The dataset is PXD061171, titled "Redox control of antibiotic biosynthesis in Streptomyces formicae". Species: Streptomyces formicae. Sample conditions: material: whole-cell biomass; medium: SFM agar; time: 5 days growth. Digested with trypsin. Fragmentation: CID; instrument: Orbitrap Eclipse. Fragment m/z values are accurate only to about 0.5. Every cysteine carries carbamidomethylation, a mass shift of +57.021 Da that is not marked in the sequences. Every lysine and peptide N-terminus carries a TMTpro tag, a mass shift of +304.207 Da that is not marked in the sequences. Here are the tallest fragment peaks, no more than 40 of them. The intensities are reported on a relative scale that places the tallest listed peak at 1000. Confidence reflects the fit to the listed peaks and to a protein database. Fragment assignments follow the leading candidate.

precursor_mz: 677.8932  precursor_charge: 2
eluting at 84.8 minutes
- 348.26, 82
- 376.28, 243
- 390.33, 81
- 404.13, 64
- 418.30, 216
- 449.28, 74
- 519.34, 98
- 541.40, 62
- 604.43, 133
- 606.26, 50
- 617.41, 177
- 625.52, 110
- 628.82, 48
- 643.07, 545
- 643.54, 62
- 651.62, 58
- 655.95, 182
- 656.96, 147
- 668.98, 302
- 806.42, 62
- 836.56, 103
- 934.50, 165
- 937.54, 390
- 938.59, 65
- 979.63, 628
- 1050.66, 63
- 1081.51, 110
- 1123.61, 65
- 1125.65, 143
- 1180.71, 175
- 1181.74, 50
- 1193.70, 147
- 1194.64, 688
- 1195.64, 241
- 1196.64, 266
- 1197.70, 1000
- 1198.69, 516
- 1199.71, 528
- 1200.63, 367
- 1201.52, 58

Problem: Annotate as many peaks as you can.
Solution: 836.56 is y6, 937.54 is y7, 418.30 is b1, 519.34 is b2, 806.42 is b4, 934.50 is b5, 1081.51 is b6, 1180.71 is b7, 404.13 is y3-NH3, 390.33 is a1, 668.98 is parent-H2O^2, 938.59 is y7 M+1, 1181.74 is b7 M+1

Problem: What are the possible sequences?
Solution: LTWTQFVR
Assignment confidence: confident, 99%

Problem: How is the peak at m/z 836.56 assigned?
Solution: m/z: 836.56 | Ion: y6 | Description: the last 6 residues (WTQFVR), charge 1+

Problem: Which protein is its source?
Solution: Cation transporter (KY5_3189c, A0A291Q9N6), residues 144 to 151.

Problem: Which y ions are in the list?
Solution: y6 and y7.

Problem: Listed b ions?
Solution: b1, b2, b4, b5, b6 and b7.